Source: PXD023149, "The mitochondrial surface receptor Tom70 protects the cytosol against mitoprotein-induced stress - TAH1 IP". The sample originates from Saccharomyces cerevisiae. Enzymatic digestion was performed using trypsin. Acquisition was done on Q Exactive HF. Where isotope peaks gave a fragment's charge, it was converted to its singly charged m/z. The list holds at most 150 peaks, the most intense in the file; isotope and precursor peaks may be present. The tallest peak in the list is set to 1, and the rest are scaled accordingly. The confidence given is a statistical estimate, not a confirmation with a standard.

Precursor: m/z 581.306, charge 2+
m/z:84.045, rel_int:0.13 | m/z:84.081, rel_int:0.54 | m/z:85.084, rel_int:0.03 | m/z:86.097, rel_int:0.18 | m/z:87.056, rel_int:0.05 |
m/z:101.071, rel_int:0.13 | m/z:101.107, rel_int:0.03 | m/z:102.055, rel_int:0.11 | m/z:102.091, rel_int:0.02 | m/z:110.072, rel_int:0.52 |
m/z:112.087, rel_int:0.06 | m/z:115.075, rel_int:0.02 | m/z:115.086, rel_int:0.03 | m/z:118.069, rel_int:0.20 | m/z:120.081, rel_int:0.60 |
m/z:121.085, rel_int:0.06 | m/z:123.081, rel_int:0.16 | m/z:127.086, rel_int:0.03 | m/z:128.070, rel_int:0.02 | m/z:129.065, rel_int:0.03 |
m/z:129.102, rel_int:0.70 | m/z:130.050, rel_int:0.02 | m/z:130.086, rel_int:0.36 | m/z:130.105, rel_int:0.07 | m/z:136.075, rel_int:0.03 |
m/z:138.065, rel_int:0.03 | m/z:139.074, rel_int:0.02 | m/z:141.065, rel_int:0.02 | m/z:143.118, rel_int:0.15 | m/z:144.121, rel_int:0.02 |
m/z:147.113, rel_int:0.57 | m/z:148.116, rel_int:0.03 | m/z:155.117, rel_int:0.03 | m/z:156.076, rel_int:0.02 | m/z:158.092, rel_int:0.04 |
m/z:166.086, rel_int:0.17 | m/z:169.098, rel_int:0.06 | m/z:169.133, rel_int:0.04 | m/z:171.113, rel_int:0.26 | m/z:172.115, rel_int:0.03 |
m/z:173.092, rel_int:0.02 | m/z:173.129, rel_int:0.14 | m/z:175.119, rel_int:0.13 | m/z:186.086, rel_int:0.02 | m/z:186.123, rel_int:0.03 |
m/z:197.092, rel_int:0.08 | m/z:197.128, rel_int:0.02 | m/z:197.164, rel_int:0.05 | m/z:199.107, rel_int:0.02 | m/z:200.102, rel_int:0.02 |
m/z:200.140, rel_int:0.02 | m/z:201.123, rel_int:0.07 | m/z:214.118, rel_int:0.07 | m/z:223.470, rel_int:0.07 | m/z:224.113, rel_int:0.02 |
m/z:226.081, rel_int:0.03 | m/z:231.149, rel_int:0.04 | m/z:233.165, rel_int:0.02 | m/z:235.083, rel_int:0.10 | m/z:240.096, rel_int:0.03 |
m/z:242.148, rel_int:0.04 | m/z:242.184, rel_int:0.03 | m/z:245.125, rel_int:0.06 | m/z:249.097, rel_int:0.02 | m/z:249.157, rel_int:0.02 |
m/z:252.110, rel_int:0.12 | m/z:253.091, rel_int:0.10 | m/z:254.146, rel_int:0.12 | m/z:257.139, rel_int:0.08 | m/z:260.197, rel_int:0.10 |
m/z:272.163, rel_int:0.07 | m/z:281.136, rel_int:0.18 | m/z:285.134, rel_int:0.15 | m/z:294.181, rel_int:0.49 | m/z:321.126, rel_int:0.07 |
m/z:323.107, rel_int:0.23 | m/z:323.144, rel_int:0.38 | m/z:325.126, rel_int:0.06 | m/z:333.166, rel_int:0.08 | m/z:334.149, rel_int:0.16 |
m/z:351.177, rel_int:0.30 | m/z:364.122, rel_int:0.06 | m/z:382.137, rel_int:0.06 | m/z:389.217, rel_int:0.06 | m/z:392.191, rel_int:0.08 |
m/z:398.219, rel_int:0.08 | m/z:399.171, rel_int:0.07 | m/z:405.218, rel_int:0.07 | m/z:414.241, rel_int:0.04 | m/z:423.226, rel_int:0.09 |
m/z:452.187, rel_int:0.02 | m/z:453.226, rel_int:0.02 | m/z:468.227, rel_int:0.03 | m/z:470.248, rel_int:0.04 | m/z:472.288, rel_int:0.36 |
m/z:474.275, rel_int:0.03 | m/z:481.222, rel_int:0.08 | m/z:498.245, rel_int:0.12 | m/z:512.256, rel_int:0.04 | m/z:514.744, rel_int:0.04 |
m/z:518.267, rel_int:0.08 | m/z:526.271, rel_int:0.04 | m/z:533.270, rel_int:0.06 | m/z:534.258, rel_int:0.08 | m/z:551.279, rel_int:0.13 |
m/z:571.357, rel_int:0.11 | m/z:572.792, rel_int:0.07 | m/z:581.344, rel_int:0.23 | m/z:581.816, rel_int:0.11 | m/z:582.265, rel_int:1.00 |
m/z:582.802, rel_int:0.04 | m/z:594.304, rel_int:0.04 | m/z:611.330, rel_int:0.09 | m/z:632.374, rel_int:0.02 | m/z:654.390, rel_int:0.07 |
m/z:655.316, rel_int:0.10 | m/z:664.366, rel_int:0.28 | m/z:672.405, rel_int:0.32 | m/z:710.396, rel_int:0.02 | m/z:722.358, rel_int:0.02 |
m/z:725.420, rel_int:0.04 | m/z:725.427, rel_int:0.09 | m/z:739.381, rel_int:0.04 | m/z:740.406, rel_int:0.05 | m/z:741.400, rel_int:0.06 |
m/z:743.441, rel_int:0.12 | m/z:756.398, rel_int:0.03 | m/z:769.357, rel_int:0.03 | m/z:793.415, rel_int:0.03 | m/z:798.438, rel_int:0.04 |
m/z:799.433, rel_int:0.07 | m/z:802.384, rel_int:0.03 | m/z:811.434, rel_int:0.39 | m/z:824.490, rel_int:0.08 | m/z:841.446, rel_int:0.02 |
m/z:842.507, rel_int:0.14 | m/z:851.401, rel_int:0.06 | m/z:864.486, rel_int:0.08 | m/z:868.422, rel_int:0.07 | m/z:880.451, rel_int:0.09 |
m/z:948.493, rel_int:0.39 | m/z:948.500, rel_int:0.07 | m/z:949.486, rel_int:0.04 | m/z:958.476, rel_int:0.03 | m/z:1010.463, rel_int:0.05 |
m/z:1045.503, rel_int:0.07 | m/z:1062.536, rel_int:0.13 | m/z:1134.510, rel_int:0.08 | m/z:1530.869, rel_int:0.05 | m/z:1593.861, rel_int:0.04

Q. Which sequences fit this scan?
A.
- VNHFIQEFK, almost certain

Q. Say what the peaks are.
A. 147.113 is y1, 294.181 is y2, 423.226 is y3, 551.279 is y4, 664.366 is y5, 811.434 is y6, 948.493 is y7, 1062.536 is y8, 214.118 is b2, 351.177 is b3, 498.245 is b4, 611.330 is b5, 739.381 is b6, 868.422 is b7, 129.102 is y1-H2O, 130.086 is y1-NH3, 533.270 is y4-H2O, 534.258 is y4-NH3, 1045.503 is y8-NH3, 197.092 is b2-NH3, 333.166 is b3-H2O, 334.149 is b3-NH3, 481.222 is b4-NH3, 594.304 is b5-NH3, 722.358 is b6-NH3, 851.401 is b7-NH3, 186.123 is a2, 470.248 is a4, 572.792 is precursor-NH3^2, 224.113 is internal-NH-CO, 242.148 is internal-IQ, 252.110 is internal-NH, 257.139 is internal-HF-CO, 285.134 is internal-HF, 389.217 is internal-FIQ, 398.219 is internal-HFI, 84.045 is imm E-H2O, 84.081 is imm K-NH3, 86.097 is imm L/I, 87.056 is imm N, 101.071 is imm Q, 101.107 is imm K, 102.055 is imm E, 110.072 is imm H, 120.081 is imm F, 85.084 is imm K-NH3 isotope, 121.085 is imm F isotope, 130.105 is y1-H2O isotope, 148.116 is y1 isotope